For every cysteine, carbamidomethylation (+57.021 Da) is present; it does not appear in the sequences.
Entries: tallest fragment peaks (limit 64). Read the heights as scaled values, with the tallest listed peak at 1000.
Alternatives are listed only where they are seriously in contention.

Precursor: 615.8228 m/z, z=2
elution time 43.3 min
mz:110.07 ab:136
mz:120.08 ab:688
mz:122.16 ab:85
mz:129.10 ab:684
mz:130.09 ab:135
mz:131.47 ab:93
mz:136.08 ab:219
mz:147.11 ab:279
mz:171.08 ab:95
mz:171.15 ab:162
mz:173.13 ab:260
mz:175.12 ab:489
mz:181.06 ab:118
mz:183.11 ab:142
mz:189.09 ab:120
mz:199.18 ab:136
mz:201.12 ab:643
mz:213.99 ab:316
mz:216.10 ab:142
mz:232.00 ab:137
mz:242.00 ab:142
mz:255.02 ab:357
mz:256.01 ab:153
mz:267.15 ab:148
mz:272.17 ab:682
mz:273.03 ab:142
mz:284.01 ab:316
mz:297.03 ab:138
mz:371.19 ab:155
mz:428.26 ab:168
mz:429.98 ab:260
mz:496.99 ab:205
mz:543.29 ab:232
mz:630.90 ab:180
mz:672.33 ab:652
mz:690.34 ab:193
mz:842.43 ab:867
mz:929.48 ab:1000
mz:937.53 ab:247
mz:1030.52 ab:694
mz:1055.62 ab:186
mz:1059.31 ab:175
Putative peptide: VTTSGLEDGVPR
Confidence: secure
Modified residues: none; Precursor error: +4.8 ppm; Matched intensity: 50%; Cleavages seen: 8 of 11; Observed mass: 1229.631 Da; Stretches of unproven order: V1-T2, G5-L6, G9-V10
Matched peaks:
- y1 +R, 175.12
- y2 +P, 272.17
- y4 +GV, 428.26
- y5 +D, 543.29
- y6 +E, 672.33
- y8 +GL, 842.43
- y9 +S, 929.48
- y10 +T, 1030.52
- b2 +VT, 201.12
- b2-18, 183.11
- b4-18, 371.19
- a2, 173.13
- internal-TS-18, 171.08
- internal-TS, 189.09

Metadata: The sample is from Homo sapiens. Tandem mass spectra were obtained by HCD.